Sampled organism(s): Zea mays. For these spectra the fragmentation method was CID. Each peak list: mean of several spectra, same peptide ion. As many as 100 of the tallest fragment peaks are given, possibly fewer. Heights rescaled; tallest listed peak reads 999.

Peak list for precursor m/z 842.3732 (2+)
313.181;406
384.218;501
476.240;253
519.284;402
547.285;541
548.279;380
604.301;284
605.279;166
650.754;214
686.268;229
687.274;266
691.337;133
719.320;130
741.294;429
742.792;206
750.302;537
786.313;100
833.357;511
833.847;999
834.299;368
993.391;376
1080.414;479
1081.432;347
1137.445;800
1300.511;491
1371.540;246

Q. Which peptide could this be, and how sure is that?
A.
- LAQAYGSC(+57.02)NNEQNSK (0.99)

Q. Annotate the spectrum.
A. y4 476.24; y5 605.28; y6 719.32; y7 833.36; y8 993.39; y9 1080.41; y10 1137.45; y11 1300.51; y11++ 650.75; y12 1371.54; y12++ 686.27; y13++ 750.30; b3 313.18; b4 384.22; b5 547.29; b6 604.30; b7 691.34; y13-H2O++ 741.29; a5 519.28; parent-NH3++ 833.85; b5 M+1 548.28; y9 M+1 1081.43

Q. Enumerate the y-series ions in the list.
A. y4, y5, y6, y7, y8, y9, y10, y11, y12 and y13.

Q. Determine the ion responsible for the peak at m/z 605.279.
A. Ion: y5. m/z: 605.279. Corresponds to the last 5 residues (EQNSK), charge 1+.

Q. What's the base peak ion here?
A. The peak at m/z 833.847 is parent-NH3++: the whole peptide after loss of ammonia.